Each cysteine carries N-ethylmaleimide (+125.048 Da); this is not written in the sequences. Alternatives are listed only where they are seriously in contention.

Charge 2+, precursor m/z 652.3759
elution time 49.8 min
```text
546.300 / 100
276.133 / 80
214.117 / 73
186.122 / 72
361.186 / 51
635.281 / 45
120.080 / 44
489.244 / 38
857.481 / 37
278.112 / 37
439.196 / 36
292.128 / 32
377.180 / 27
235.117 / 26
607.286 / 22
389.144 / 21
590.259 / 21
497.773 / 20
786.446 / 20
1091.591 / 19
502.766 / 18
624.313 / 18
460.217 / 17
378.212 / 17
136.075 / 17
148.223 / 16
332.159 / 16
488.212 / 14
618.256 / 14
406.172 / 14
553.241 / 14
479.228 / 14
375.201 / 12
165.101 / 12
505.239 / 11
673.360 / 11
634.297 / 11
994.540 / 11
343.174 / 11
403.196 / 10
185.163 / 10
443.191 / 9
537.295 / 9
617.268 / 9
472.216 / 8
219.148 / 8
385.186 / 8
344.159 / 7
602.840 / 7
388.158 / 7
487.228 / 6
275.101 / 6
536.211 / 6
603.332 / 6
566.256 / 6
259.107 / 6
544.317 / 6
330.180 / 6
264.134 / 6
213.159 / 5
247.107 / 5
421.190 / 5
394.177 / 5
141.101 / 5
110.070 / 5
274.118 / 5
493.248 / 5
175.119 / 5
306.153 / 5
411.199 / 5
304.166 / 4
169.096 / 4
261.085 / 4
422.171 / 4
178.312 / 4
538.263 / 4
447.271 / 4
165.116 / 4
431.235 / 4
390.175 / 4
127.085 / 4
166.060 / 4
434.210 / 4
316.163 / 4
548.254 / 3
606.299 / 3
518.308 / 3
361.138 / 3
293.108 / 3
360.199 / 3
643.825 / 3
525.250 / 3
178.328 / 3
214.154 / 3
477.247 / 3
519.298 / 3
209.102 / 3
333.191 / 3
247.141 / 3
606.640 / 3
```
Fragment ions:
175.12	y1
360.20	y4
431.24	y5
544.32	y6
673.36	y7
786.45	y8
857.48	y9
994.54	y10
497.77	y10 2+
1091.59	y11
546.30	y11 2+
602.84	y12 2+
213.16	b2
447.27	b4
518.31	b5
343.17	y4-NH3
537.30	y11-H2O 2+
185.16	a2
306.15	internal PHA
110.07	imm H
Best candidate: VLPHALELAGGAR
Confidence: 0.99
PTMs: none; Formula: C58H98N18O16; Monoisotopic mass: 1302.7408 Da; Mass error: -2.7 ppm; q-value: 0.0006; Stretches of unproven order: G10-A12

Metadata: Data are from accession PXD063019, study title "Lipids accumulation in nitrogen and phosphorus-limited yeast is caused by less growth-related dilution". The study covers Yarrowia lipolytica and Rhodotorula toruloides. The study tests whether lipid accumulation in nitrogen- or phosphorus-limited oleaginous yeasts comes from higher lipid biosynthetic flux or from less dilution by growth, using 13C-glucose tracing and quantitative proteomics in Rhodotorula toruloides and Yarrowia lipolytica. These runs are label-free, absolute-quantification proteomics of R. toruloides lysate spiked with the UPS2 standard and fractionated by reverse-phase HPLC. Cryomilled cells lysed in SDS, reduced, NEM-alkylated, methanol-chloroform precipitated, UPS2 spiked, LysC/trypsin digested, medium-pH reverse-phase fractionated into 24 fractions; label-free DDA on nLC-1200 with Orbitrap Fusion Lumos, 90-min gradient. The sample: strain: IFO0880; material: cells; method: label-free data-dependent acquisition, Orbitrap Fusion Lumos. The enzyme used for digestion was trypsin. Fragmentation mode: HCD.